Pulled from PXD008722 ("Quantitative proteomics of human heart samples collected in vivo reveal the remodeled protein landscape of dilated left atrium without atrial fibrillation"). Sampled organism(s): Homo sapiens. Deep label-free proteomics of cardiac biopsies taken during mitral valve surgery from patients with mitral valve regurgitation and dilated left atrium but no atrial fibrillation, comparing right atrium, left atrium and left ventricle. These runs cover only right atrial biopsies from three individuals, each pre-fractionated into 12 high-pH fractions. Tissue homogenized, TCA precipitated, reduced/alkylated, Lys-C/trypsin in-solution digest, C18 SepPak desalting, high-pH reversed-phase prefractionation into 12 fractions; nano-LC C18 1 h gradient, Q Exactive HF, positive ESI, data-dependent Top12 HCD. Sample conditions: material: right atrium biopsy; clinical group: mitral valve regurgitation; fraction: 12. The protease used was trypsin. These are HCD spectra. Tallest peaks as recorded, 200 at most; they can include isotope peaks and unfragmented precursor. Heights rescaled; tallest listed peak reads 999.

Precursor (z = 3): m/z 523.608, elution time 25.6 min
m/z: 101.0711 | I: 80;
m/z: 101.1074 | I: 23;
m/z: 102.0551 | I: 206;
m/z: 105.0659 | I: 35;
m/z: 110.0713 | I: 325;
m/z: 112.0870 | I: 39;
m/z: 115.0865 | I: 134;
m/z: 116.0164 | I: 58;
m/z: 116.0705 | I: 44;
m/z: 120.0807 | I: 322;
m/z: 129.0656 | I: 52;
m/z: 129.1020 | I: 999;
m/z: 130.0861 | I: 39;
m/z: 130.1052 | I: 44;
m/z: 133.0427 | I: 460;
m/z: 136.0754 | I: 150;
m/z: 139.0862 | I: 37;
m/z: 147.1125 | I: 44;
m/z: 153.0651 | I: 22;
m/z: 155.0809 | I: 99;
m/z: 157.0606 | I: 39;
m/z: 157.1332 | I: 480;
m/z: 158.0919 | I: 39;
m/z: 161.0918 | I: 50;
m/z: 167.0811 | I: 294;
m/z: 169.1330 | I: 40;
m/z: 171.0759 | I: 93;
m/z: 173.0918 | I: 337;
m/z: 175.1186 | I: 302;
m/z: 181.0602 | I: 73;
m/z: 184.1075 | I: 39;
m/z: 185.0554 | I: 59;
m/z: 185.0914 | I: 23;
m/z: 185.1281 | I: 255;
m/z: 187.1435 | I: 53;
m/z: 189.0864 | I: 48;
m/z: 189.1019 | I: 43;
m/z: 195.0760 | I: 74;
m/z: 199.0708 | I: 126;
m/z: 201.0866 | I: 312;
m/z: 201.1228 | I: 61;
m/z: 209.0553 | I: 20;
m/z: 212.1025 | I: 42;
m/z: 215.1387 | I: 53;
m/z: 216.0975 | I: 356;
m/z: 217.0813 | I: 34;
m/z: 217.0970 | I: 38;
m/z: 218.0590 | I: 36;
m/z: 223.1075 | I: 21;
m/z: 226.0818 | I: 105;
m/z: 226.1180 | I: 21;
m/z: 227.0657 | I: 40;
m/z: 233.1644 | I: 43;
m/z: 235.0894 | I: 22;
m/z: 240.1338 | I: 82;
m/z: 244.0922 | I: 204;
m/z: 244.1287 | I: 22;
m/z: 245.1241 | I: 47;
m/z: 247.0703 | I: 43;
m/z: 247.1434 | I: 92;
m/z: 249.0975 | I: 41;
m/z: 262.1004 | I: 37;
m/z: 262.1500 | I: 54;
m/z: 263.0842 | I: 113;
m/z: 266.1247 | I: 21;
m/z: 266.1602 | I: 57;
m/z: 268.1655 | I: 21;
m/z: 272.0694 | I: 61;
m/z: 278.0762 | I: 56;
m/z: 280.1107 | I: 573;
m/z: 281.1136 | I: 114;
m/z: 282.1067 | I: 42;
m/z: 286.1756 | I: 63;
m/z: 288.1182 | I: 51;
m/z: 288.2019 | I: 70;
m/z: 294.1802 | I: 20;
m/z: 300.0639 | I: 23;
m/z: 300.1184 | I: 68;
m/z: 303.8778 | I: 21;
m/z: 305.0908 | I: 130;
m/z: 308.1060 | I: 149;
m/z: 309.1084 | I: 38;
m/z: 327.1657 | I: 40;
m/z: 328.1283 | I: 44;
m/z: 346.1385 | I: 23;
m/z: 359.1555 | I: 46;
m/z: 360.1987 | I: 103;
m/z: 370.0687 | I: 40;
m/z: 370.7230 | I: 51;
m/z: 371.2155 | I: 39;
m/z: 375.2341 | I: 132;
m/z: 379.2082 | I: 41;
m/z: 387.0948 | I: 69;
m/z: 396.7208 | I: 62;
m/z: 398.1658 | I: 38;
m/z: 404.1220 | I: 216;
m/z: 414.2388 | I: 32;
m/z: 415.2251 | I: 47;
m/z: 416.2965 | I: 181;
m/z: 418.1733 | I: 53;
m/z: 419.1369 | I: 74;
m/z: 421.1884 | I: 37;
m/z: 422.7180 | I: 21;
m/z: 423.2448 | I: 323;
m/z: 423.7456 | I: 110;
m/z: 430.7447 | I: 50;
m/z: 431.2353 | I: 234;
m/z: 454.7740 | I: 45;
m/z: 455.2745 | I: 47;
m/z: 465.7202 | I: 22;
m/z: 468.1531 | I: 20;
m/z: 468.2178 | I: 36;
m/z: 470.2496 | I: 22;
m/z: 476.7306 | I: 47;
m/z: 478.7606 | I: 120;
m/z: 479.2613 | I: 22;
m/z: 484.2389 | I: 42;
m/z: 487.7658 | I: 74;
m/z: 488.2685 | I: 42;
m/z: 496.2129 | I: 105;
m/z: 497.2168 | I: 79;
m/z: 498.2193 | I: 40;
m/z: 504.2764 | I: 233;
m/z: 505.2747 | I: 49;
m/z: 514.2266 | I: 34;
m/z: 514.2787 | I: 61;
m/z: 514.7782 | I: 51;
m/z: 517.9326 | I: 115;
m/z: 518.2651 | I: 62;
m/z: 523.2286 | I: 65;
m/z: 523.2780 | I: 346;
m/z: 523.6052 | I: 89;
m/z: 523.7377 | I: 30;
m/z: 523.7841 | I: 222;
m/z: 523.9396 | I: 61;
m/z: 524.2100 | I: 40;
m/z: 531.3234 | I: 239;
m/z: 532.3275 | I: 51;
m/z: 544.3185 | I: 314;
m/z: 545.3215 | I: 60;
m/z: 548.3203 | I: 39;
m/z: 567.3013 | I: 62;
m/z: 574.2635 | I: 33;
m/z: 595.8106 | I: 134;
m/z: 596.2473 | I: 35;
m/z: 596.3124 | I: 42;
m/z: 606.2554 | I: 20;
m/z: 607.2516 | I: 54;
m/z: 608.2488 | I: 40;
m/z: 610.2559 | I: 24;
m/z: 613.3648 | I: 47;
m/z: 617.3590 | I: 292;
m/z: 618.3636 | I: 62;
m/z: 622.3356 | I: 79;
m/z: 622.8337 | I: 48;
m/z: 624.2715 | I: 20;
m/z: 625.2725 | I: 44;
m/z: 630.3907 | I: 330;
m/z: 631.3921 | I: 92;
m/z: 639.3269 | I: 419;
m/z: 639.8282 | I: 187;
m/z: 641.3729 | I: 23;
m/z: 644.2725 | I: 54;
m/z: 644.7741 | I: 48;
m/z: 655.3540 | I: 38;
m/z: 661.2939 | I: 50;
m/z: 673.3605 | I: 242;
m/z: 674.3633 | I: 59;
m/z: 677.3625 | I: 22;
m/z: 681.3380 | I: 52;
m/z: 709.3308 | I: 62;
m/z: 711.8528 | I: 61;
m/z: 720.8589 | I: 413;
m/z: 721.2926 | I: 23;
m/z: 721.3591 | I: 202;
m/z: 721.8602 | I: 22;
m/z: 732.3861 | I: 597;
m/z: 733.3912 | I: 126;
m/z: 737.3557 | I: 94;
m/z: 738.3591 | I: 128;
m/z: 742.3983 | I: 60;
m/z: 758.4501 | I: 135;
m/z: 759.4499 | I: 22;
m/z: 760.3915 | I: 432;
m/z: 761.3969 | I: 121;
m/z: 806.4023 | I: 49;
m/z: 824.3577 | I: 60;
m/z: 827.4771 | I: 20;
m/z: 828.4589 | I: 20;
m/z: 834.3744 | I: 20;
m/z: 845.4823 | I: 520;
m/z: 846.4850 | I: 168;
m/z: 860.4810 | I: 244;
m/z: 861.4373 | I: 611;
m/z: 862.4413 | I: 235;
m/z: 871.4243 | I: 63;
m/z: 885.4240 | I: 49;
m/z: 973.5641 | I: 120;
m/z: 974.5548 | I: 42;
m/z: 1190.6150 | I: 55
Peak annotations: 175.1186 = y1 +R; 262.1500 = y2 +S; 375.2341 = y3 +I; 504.2764 = y4 +E; 617.3590 = y5 +I; 732.3861 = y6 +D; 860.4810 = y7 +K; 430.7447 = y7^2; 973.5641 = y8 +L; 567.3013 = y9^2 +C[Carbamidomethyl]; 1190.6150 = y10 +G; 595.8106 = y10^2; 639.3269 = y11^2 +S; 720.8589 = y12^2 +Y; 596.2473 = b5; 709.3308 = b6 +L; 476.7306 = b8^2 +KD; 158.0919 = y1-NH3; 245.1241 = y2-NH3; 244.1287 = y4-NH3^2; 711.8528 = y12-H2O^2; 468.2178 = b8-NH3^2; 101.1074 = a1; 681.3380 = a6; 517.9326 = p-NH3^3; 523.6052 = p^3; 305.0908 = int. SGC[Carbamidomethyl]; 418.1733 = int. SGC[Carbamidomethyl]L; 468.1531 = int. YSGC[Carbamidomethyl]; 102.0551 = E immonium; 112.0870 = R-NH3 immonium; 133.0427 = C(cam) immonium; 136.0754 = Y immonium; 518.2651 = p-NH3^3 isotope; 523.9396 = p^3 isotope; 596.3124 = y10^2 isotope; 618.3636 = y5 isotope; 639.8282 = y11^2 isotope; 721.3591 = y12^2 isotope; 721.8602 = y12^2 2nd isotope; 733.3912 = y6 isotope
Peptide call: KYSGC[Carbamidomethyl]LKDIEISR
Probability: 0.99
Close rivals: none found
Molecular formula: C67H113N19O22S | Theoretical neutral mass: 1567.8028 Da | Backbone bonds with an ion: 12 of 12 | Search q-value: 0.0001 | Protein match: Laminin subunit alpha-2 (LAMA2, P24043) | Species: Homo sapiens | Observed mass: 1567.802 Da | Stretches of unproven order: none